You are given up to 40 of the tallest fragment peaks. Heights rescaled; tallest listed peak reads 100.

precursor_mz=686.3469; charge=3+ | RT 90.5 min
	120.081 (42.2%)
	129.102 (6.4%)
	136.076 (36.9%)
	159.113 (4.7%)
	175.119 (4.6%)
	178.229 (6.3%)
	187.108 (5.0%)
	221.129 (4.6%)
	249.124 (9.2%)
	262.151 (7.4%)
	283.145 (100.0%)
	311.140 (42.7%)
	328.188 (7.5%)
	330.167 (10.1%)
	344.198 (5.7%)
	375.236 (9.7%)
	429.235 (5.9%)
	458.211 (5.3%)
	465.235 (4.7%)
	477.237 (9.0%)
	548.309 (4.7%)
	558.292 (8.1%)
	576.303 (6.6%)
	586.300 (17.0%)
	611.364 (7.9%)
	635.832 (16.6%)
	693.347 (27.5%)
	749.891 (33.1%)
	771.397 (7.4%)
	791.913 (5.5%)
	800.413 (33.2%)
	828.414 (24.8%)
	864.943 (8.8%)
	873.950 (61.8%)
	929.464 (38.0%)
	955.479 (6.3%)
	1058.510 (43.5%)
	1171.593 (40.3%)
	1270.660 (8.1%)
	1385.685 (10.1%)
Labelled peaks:
175.119  y1
262.151  y2
375.236  y3
611.364  y5
771.397  y6
828.414  y7
929.464  y8
465.235  y8^2
1058.510  y9
1171.593  y10
586.300  y10^2
1270.660  y11
635.832  y11^2
1385.685  y12
693.347  y12^2
749.891  y13^2
800.413  y14^2
873.950  y15^2
955.479  y16^2
311.140  b2
458.211  b3
864.943  y15-H2O^2
283.145  a2
221.129  internal FT-CO
249.124  internal FT
328.188  internal LDV
330.167  internal TLD
429.235  internal TLDV
477.237  internal FTLD
120.081  Imm-F
136.076  Imm-Y
Call: FYFTLDVLETGC[Carbamidomethyl]HVLSR
Probability: 99%
Molecular formula: C94H141N23O27S
Calculated mass: 2056.0088 Da
Precursor error: +4.9 ppm
Intensity explained: 93%
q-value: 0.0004
Neutral mass: 2056.019 Da
Termini: one end was not made by the enzyme
Stretches of unproven order: H13-V14

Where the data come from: Digestion protease: trypsin. Fragment spectra were generated by HCD and measured on Orbitrap Fusion Lumos.